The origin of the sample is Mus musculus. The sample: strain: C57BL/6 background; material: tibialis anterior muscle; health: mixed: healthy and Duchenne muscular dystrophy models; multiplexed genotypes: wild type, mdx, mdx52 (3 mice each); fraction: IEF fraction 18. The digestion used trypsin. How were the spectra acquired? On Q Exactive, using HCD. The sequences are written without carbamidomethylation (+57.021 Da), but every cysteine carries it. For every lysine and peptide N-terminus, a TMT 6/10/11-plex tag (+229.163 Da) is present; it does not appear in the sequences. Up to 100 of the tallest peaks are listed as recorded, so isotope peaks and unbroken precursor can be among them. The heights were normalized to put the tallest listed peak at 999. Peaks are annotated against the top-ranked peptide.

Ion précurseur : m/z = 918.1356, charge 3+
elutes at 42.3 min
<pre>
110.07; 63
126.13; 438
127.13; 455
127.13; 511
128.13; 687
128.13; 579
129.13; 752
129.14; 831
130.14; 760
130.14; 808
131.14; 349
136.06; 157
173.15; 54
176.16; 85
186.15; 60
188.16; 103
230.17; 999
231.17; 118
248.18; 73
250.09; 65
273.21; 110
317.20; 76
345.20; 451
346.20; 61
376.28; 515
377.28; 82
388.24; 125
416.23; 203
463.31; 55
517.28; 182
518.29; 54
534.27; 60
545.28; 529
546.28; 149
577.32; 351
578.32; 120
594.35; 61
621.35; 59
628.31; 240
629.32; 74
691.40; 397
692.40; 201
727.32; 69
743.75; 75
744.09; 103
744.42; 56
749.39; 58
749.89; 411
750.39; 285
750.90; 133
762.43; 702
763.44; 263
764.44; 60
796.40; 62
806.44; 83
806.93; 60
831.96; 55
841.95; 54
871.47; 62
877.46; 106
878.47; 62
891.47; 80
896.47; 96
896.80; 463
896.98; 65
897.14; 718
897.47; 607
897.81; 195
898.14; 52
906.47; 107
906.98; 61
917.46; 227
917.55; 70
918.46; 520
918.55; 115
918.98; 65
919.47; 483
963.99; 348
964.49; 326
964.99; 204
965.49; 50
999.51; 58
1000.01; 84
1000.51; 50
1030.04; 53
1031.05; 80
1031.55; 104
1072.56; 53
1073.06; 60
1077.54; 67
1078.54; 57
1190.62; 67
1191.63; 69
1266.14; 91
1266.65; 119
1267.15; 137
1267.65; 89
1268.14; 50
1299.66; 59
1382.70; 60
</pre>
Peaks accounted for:
y1 +K 376.28
y2 +W[+31.9898] 594.35
y3 +P 691.40
y4 +A 762.43
y5 +D 877.46
y7 +AE 1077.54
y8 +L 1190.62
y10^2 +KD 831.96
y11^2 +E 896.47
y14^2 +PAT 1031.05
b1 +D 345.20
b2 +A 416.23
b3 +E 545.28
y2-17 577.32
y4-18 744.42
b4-64 628.31
b6-64 796.40
a1 317.20
a2 388.24
a3 517.28
prec-64^3 896.80
int. PATEKD 871.47
intact tag 230.17
tag reporter 126.13
tag reporter 127.13
tag reporter 127.13
tag reporter 128.13
tag reporter 128.13
tag reporter 129.13
tag reporter 129.14
tag reporter 130.14
tag reporter 130.14
tag reporter 131.14
intact tag 13C 231.17
b1 13C 346.20
y1 13C 377.28
a3 13C 518.29
b3 13C 546.28
y2-17 13C 578.32
b4-64 13C 629.32
y3 13C 692.40
y4 13C 763.44
y4 13C2 764.44
y5 13C 878.47
y11^2 13C 896.98
prec-64^3 13C 897.14
prec-64^3 13C2 897.47
prec-64^3 13C3 897.81
y14^2 13C 1031.55
y7 13C 1078.54
y8 13C 1191.63
Rank 1: DAEM[+15.9949]PATEKDLAEDAPW[+31.9898]K, 90%
Elemental formula: C111[13C]12H193N24[15N]3O41S; Intensity explained: 72%; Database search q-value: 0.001; Source protein: Filamin-A (Flna, Q8BTM8); Residues: 25-42; Taxon: Mus musculus; Neutral mass: 2751.385 Da; Order taken from the database: P5-T7, K9-D10, A12-E13